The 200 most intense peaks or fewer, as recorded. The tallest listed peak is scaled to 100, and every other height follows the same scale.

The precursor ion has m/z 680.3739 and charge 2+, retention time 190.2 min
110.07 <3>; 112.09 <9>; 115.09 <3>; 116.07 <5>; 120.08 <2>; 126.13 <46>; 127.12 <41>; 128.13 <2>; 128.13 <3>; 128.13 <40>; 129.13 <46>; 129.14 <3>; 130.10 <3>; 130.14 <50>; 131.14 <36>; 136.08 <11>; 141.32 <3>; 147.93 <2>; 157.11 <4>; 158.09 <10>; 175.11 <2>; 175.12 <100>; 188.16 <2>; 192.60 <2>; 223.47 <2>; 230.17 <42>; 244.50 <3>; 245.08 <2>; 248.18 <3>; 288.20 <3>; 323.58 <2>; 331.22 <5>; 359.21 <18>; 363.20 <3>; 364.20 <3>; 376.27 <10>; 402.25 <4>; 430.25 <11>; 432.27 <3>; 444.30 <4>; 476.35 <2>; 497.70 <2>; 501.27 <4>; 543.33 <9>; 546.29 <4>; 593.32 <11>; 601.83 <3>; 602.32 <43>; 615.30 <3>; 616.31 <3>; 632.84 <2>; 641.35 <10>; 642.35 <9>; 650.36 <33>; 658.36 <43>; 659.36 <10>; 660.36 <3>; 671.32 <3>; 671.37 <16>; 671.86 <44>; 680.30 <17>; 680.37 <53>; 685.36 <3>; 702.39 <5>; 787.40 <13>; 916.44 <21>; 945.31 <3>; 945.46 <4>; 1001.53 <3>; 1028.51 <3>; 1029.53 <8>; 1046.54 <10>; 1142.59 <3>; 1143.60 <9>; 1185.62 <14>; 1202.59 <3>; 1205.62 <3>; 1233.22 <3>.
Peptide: (+229.16)-EALDEELRR, confident
Modifications: a TMT 6/10/11-plex tag on the N-terminus; Elemental formula: C54[13C]4H99N16[15N]O20; Monoisotopic mass: 1358.7357 Da; Error: -1.8 ppm; Explained intensity: 75%; Backbone bonds with an ion: 8 of 8; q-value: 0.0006; Species: Chlamydomonas reinhardtii; Precursor neutral mass: 1358.733 Da
Fragment ions: 112.09 -> Imm-R-NH3; 126.13 -> reporter ion; 127.12 -> reporter ion; 128.13 -> reporter ion; 128.13 -> reporter ion; 128.13 -> reporter ion; 129.13 -> reporter ion; 129.14 -> reporter ion; 130.14 -> reporter ion; 131.14 -> reporter ion; 157.11 -> y1-H2O; 158.09 -> y1-NH3; 175.12 -> y1; 230.17 -> cleaved tag; 245.08 -> DE internal; 331.22 -> y2; 359.21 -> b1; 402.25 -> a2; 430.25 -> b2; 444.30 -> y3; 501.27 -> y8²⁺; 543.33 -> b3; 593.32 -> b8²⁺; 658.36 -> b4; 659.36 -> b4 13C; 660.36 -> b4 13C2; 671.37 -> p-H2O²⁺; 671.86 -> p-NH3²⁺; 680.37 -> p²⁺; 685.36 -> y5-NH3; 702.39 -> y5; 787.40 -> b5; 916.44 -> b6; 1001.53 -> y8; 1029.53 -> b7; 1185.62 -> b8

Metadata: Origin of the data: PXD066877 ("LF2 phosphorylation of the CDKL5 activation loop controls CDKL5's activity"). This one is from Chlamydomonas reinhardtii. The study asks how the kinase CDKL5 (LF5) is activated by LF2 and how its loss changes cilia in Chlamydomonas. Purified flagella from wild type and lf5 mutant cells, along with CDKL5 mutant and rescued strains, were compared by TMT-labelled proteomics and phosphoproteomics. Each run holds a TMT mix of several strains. Sample conditions: method: TMT 6-plex, Q Exactive Plus. Proteolysis was carried out with trypsin. Fragmentation was carried out by HCD.